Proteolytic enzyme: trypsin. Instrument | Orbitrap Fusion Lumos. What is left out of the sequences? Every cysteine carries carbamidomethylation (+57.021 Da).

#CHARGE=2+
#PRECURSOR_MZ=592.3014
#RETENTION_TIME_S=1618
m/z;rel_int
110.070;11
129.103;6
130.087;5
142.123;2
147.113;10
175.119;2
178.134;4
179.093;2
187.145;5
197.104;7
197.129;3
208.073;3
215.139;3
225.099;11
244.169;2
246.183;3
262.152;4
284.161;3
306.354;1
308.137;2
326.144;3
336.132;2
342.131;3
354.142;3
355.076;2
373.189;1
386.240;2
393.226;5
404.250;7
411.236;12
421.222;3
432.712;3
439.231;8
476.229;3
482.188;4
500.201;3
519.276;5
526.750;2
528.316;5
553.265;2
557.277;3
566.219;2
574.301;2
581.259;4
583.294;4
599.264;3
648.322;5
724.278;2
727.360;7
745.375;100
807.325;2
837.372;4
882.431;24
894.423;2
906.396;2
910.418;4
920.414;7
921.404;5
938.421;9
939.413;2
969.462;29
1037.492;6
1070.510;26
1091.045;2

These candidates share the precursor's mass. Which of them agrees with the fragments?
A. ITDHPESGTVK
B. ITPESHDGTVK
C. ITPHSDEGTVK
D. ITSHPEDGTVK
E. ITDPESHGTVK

D fits best. The b and y ions that match come to 9 for A, 10 for B, 10 for C, 15 for D and 9 for E.

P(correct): 99%
Peak annotations: y(1)+ at 147.113, y(2)+ at 246.183, y(4)+ at 404.250, y(5)+ at 519.276, y(6)+ at 648.322, y(7)+ at 745.375, y(7)++ at 373.189, y(8)+ at 882.431, y(9)+ at 969.462, y(10)+ at 1070.510, b(2)+ at 215.139, b(4)+ at 439.231, b(8)+ at 837.372, b(9)+ at 938.421, b(10)+ at 1037.492, y(1)-H2O+ at 129.103, y(1)-NH3+ at 130.087, y(4)-H2O+ at 386.240, y(7)-H2O+ at 727.360, y(8)-H2O++ at 432.712, y(9)-H2O++ at 476.229, y(10)-H2O++ at 526.750, b(2)-H2O+ at 197.129, b(3)-H2O+ at 284.161, b(4)-H2O+ at 421.222, b(9)-H2O+ at 920.414, a(2)+ at 187.145, a(4)+ at 411.236, precursor-H2O++ at 583.294, internal SH-CO at 197.104, internal SH at 225.099, internal TSH-H2O at 308.137, internal TSH at 326.144, internal PED at 342.131, internal PEDGT at 500.201, internal PEDGTV at 599.264, Imm-H at 110.070